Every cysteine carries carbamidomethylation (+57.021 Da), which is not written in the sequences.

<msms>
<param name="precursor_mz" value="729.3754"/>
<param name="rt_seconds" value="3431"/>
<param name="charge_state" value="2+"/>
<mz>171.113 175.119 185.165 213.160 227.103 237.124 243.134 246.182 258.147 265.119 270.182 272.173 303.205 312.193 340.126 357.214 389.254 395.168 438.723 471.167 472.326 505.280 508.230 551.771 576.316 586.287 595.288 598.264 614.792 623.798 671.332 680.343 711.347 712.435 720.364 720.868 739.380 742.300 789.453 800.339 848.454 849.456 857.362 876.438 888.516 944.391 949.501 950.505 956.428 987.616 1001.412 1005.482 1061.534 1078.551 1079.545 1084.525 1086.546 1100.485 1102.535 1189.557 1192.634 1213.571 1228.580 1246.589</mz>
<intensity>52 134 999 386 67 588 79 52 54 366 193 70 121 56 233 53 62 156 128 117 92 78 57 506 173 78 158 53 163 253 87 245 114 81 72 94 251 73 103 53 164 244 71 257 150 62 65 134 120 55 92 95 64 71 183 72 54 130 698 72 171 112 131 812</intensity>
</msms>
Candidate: [Gln->pyro-Glu]-QNNMVVATKDNLK 90%
PTMs: cyclisation to pyroglutamate on the N-terminus; Formula: C61H104N18O21S; Theoretical neutral mass: 1456.7344 Da; Bond coverage: 4 of 12; Residues the ladder does not order: Q1-N3, A7-K13
Fragment ions: {"b3": 340.126, "y3-17": 357.214, "b4": 471.167, "parent-18^2": 720.364, "parent-17^2": 720.868, "y7": 789.453, "y8": 888.516}

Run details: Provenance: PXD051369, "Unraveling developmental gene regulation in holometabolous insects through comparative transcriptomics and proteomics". The sample was taken from Bombyx mori. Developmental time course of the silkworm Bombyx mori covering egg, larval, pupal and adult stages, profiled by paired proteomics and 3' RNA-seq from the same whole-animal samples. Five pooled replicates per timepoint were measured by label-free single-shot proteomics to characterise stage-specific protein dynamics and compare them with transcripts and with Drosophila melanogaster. Sample details: material: whole animal; time: pupa, day 3 post-pupation; stage: pupa. Proteins were subjected to digestion with trypsin. The mass spectrometer used was Orbitrap Exploris 480, with HCD as the fragmentation method.